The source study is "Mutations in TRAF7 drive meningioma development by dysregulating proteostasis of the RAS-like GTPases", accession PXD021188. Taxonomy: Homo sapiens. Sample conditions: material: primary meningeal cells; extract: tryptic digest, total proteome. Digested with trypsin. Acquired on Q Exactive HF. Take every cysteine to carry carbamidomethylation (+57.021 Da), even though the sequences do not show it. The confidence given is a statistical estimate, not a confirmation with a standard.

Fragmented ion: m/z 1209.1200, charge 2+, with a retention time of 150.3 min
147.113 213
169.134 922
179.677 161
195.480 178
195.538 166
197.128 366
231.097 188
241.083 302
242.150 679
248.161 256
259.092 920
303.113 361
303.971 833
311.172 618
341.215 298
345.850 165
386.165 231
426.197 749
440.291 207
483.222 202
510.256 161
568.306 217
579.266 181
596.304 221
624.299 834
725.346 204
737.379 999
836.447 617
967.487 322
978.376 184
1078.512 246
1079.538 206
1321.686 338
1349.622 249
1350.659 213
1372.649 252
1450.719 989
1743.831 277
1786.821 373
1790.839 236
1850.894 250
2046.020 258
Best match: EEIPVNDGIELLQMVLNFDTK
Match probability: 0.99
Modified residues: none
Formula: C107H173N25O36S
Theoretical neutral mass: 2416.2196 Da
Precursor error: +2.4 ppm
Explained intensity: 66%
Backbone bonds with an ion: 11 of 20
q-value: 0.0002
Protein: Exportin-5 (XPO5, Q9HAV4)
Peak annotations: 147.113 [y1] | 169.134 [PV-28 internal] | 197.128 [PV internal] | 231.097 [a2] | 241.083 [b2-18] | 242.150 [LQ internal] | 248.161 [y2] | 259.092 [b2] | 311.172 [PVN internal] | 386.165 [VNDG internal] | 426.197 [PVND internal] | 483.222 [PVNDG internal] | 510.256 [y4] | 568.306 [b5] | 596.304 [y10-17(2+)] | 624.299 [y5] | 737.379 [y6] | 836.447 [y7] | 967.487 [b9] | 1078.512 [b10-18] | 1450.719 [b13] | 2046.020 [y18]